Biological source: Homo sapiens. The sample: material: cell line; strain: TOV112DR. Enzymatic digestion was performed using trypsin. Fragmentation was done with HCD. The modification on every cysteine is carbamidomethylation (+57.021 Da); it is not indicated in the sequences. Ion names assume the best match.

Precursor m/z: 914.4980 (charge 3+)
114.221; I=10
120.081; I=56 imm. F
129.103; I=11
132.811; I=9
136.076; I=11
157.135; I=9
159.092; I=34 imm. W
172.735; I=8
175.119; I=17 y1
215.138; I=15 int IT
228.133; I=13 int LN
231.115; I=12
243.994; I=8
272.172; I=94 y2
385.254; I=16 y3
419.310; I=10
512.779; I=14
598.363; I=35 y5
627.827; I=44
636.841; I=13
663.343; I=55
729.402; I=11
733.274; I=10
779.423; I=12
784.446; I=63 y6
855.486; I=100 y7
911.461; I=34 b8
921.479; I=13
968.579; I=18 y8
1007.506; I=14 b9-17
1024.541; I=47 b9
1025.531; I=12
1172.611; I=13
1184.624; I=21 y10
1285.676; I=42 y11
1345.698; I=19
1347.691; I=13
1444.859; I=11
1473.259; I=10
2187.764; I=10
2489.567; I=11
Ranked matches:
  TPLGELNWIFTAITDTIAWNVLPR (fairly confident, 90%)
PTMs: none | Cleavages seen: 11 of 23 | Protein match: Regulatory-associated protein of mTOR (RPTOR, Q8N122) | Measured neutral mass: 2740.472 Da | Residues the ladder does not order: T1-W8, F10-I13, D15-T16, N20-V21